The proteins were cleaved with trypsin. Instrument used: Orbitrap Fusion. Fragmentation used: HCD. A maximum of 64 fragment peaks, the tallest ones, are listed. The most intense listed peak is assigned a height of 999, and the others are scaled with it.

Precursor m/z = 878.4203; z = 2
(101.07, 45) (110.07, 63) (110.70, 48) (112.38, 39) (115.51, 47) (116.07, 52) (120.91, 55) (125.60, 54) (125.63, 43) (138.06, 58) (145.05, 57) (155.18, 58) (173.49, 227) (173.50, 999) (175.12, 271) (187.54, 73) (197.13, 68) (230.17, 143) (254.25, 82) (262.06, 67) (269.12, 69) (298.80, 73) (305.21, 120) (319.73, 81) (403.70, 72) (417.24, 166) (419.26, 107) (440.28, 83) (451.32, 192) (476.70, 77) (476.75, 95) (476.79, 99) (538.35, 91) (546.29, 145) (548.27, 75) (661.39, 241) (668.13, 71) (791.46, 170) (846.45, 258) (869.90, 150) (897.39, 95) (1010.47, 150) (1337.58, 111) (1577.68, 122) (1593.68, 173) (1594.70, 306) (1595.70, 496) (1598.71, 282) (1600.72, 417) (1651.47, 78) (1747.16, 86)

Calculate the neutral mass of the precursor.
(m/z − 1.00728) × 2 = 1754.826 Da.

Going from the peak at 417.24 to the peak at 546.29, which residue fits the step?
Subtraction gives 129.05, which matches the residue mass of glutamate (E) (129.04).

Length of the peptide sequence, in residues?
Its length is 12 residues.

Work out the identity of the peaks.
175.12 y(1) | 417.24 y(3) | 546.29 y(4) | 1337.58 y(11) | 419.26 b(1) | 897.39 b(5) | 1010.47 b(6) | 869.90 precursor-NH3++ | 305.21 whole tag

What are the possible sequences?
[TMTpro]-NC[Carbamidomethyl]TC[Carbamidomethyl]GLAEELER (confident, 99%)